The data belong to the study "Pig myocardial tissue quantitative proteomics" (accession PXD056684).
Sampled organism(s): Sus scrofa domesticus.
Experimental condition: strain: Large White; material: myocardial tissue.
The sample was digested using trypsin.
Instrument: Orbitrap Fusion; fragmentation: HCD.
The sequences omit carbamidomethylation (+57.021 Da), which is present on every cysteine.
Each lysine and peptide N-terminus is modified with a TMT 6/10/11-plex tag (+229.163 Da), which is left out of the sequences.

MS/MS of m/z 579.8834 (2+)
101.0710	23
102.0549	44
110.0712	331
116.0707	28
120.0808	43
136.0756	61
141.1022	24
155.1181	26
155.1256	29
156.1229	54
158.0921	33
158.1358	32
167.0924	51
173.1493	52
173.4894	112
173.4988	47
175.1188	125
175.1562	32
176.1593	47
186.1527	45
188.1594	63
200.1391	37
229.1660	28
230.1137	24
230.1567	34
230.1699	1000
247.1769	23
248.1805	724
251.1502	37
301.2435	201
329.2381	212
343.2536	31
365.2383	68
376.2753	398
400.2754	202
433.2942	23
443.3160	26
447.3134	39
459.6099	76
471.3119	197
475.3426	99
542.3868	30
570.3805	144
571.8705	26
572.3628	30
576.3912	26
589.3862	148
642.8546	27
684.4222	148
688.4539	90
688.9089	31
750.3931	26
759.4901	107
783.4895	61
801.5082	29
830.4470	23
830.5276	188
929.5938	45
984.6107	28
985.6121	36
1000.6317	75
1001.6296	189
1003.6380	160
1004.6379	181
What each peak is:
  376.2753 y1 +K
  475.3426 y2 +V
  589.3862 y3 +N
  688.4539 y4 +V
  759.4901 y5 +A
  830.5276 y6 +A
  329.2381 b1 +V
  400.2754 b2 +A
  471.3119 b3 +A
  570.3805 b4 +V
  684.4222 b5 +N
  783.4895 b6 +V
  572.3628 y3-17
  301.2435 a1
  443.3160 a3
  542.3868 a4
  230.1699 cleaved tag
Rank 1: VAAVNVK (99%)
Theoretical neutral mass: 1157.7538 Da | Bonds covered: 6 of 6 | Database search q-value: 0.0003 | Measured neutral mass: 1157.752 Da | Order not fixed by the main ion series: none